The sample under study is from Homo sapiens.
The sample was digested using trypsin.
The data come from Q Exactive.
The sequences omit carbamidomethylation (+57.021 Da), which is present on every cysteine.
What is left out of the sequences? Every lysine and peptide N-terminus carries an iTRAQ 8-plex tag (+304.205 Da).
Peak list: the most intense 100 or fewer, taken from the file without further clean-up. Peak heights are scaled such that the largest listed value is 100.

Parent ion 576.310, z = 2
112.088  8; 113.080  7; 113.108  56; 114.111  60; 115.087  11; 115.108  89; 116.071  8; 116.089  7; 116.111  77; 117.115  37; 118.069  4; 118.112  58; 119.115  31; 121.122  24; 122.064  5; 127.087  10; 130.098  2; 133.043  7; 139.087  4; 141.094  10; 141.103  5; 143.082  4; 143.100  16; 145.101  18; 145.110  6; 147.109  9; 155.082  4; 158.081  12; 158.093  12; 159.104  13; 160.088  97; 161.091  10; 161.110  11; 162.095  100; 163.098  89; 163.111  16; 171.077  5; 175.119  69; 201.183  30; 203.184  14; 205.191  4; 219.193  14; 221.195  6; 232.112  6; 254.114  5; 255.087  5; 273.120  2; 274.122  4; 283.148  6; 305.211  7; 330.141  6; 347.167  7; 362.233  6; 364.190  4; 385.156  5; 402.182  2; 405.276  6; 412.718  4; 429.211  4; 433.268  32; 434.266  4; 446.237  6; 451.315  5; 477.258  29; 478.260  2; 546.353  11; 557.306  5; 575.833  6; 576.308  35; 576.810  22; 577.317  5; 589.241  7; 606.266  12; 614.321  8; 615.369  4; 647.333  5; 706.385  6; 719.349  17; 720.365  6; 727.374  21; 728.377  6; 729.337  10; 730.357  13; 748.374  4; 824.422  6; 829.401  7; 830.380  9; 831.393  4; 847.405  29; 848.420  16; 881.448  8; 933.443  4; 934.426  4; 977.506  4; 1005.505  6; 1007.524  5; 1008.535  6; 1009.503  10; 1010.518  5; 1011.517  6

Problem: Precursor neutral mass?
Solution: Applying (m/z − 1.00728) × 2 yields 1150.605 Da.

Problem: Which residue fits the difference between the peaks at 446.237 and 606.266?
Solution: Taking the difference yields 160.029, in agreement with cysteine (C) with carbamidomethylation, residue mass 160.031.

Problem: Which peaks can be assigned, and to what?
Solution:
mz,ion
175.119,y1 +R
347.167,y3 +GD
446.237,y4 +V
606.266,y5 +C
719.349,y6 +I
433.268,b1 +Q
546.353,b2 +I
706.385,b3 +C
977.506,b6 +VGD
158.093,y1-NH3
273.120,y2-NH3
330.141,y3-NH3
429.211,y4-NH3
589.241,y5-NH3
405.276,a1
576.308,precursor++
112.088,immonium R-NH3
133.043,immonium C(cam)
305.211,tag ion
113.108,tag reporter
114.111,tag reporter
115.108,tag reporter
116.111,tag reporter
117.115,tag reporter
118.112,tag reporter
119.115,tag reporter
121.122,tag reporter
576.810,precursor++ M+1
577.317,precursor++ M+2

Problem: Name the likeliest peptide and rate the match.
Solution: QICVGDR (prob. 95%)